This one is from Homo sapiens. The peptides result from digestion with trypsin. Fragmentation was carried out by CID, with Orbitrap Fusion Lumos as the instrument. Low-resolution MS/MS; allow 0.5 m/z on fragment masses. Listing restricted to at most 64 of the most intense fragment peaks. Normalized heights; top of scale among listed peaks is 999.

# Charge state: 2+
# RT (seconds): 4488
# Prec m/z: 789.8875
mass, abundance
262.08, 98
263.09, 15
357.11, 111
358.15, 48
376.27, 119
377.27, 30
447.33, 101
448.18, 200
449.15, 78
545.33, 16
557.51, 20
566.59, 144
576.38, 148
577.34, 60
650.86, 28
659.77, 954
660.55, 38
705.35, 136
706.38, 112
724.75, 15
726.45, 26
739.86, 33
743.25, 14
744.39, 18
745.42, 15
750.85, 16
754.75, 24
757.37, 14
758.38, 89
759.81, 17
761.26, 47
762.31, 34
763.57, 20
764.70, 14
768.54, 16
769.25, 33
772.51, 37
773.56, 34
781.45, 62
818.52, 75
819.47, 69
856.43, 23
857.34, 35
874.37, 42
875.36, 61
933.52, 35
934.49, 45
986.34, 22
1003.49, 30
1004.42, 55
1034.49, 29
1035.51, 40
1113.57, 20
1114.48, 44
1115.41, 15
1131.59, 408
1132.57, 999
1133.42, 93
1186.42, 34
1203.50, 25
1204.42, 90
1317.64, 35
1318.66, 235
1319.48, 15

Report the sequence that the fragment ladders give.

Precursor m/z = 789.8875, charge = 2+, neutral mass = 1577.760 Da.

y ladder (C-terminus first), start = water + proton (19.018):
y1 376.27: +357.25 = K(+229.16)
y2 447.33: +71.06 = A
y3 576.38: +129.05 = E
y4 705.35: +128.97 = E
y5 818.52: +113.17 = L/I
y6 933.52: +115.00 = D
y7 1034.49: +100.97 = T
y8 1131.59: +97.10 = P
y9 1317.64: +186.05 = W
How far from the last y ion to MH+? 261.13 = a gap, perhaps C(+57.02) + T, or F + N, or M(+15.99) + N

b series, read from the N-terminus, beginning at a proton (1.007):
b2 262.08: +261.07 = a gap, perhaps C(+57.02) + T, or F + N, or M(+15.99) + N
b3 448.18: +186.10 = W
b? 761.26: +313.08 = residues left unassigned
b? 874.37: +113.11 = L/I
b? 1003.49: +129.12 = E
b? 1132.57: +129.08 = E
b? 1203.50: +70.93 = A
From the end of the b ladder to the whole peptide (MH+, less water): 357.26 = K(+229.16)

Reading, N- to C-terminus: [261.07 Da]WPTDLEEAK[TMT6plex] (unresolved stretches are given as masses). L stands for leucine or isoleucine, which have the same mass.

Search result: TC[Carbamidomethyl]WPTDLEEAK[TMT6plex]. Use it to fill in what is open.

The gap of 261.07 is TC[Carbamidomethyl], calculated 261.078.
The peptide's calculated mass is 1577.760 Da.

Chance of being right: 99%
Identified fragments: {"b(2)": 262.08, "y(1)": 376.27, "y(1) iso1": 377.27, "y(2)": 447.33, "b(3)": 448.18, "b(3) iso1": 449.15, "y(8)^2+": 566.59, "y(3)": 576.38, "y(3) iso1": 577.34, "y(9)^2+": 659.77, "y(4)": 705.35, "b(6)-H2O": 743.25, "b(6)": 761.26, "y(5)": 818.52, "b(7)-H2O": 856.43, "b(7)-NH3": 857.34, "b(7)": 874.37, "y(6)": 933.52, "b(8)": 1003.49, "y(7)": 1034.49, "y(8)-H2O": 1113.57, "b(9)-H2O": 1114.48, "y(8)": 1131.59, "b(9)": 1132.57, "b(9) iso1": 1133.42, "b(10)": 1203.50, "y(9)": 1317.64}